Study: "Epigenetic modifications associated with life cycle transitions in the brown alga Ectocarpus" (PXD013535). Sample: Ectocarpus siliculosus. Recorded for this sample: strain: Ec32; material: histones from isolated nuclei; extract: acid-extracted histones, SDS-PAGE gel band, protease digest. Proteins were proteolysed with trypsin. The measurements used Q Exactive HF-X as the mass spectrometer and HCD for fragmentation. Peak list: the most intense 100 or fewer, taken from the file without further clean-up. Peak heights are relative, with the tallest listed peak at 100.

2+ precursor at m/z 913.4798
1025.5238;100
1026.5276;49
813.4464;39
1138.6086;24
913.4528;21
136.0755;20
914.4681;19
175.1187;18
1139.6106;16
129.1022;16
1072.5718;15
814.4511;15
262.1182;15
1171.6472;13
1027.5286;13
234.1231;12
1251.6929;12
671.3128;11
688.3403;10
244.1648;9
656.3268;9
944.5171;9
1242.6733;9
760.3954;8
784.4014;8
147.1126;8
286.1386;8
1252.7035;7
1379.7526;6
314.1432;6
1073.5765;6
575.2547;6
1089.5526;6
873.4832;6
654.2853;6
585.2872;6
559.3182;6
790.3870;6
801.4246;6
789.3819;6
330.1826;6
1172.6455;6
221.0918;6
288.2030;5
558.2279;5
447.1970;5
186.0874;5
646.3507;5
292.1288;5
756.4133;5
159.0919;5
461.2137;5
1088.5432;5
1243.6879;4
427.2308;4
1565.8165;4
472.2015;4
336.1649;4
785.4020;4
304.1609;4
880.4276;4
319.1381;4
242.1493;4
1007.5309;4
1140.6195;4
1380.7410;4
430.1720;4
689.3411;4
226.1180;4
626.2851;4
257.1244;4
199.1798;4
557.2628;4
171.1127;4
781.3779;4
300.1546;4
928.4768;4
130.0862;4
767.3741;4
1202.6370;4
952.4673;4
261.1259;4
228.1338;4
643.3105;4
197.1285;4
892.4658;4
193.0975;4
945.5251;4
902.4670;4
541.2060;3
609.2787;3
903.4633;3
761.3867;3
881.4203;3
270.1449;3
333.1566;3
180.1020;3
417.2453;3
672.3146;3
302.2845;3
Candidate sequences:
* NFGQQLLPDGPELIER: 99%
Modifications: none | Error: +4.4 ppm | Explained intensity: 54% | Bonds covered: 11 of 15 | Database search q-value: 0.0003 | Species: Ectocarpus siliculosus | Neutral mass: 1824.945 Da | Residues whose order the peaks leave open: N1-F2, G10-L13
Fragment annotation:
175.1187 y(1)+
304.1609 y(2)+
417.2453 y(3)+
813.4464 y(7)+
928.4768 y(8)+
1025.5238 y(9)+
1138.6086 y(10)+
1251.6929 y(11)+
1379.7526 y(12)+
262.1182 b(2)+
319.1381 b(3)+
447.1970 b(4)+
575.2547 b(5)+
688.3403 b(6)+
801.4246 b(7)+
430.1720 b(4)-NH3+
558.2279 b(5)-NH3+
671.3128 b(6)-NH3+
784.4014 b(7)-NH3+
234.1231 a(2)+
186.0874 internal GQ
242.1493 internal QL
257.1244 internal QQ
314.1432 internal GQQ
333.1566 internal FGQ
427.2308 internal GQQL
461.2137 internal FGQQ
672.3146 b(6)-NH3+ iso1
689.3411 b(6)+ iso1
785.4020 b(7)-NH3+ iso1
814.4511 y(7)+ iso1
1026.5276 y(9)+ iso1
1027.5286 y(9)+ iso2
1139.6106 y(10)+ iso1
1140.6195 y(10)+ iso2
1252.7035 y(11)+ iso1